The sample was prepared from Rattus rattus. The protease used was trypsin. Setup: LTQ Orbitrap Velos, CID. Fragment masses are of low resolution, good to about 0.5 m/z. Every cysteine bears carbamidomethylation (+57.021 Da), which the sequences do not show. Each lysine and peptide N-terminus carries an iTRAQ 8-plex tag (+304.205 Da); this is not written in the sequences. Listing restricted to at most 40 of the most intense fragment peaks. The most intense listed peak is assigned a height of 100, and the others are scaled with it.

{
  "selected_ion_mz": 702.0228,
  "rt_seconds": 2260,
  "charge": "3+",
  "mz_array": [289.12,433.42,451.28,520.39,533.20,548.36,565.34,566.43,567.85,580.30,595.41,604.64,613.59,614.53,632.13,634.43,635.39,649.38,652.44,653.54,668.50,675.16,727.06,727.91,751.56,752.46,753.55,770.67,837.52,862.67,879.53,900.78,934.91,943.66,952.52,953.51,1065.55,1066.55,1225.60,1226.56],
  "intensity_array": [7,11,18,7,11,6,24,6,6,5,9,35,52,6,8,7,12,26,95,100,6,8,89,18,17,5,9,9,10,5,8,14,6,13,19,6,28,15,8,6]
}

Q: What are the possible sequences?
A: QM[Oxidation]EQDLCQVSNK (very strong, 99%)

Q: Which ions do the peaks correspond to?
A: 652.44 = y3; 727.06 = b9++; 613.59 = b7++; 604.64 = b7-H2O++; 1065.55 = b6; 565.34 = y2; 952.52 = b5; 451.28 = y1; 751.56 = y4; 1066.55 = b6 iso1; 635.39 = y3-NH3; 533.20 = b6++; 433.42 = b1; 837.52 = b4; 770.67 = b10++; 1225.60 = b7; 879.53 = y5; 520.39 = y6++; 548.36 = y2-NH3; 566.43 = y2 iso1; 567.85 = y7-H2O++; 1226.56 = b7 iso1; 668.50 = b8-H2O++; 953.51 = b5 iso1; 862.67 = y5-NH3; 752.46 = y4 iso1; 580.30 = b2

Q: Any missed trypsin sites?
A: Count: 0.

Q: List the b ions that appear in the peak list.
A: b1, b2, b4, b5, b6, b7, b9 and b10.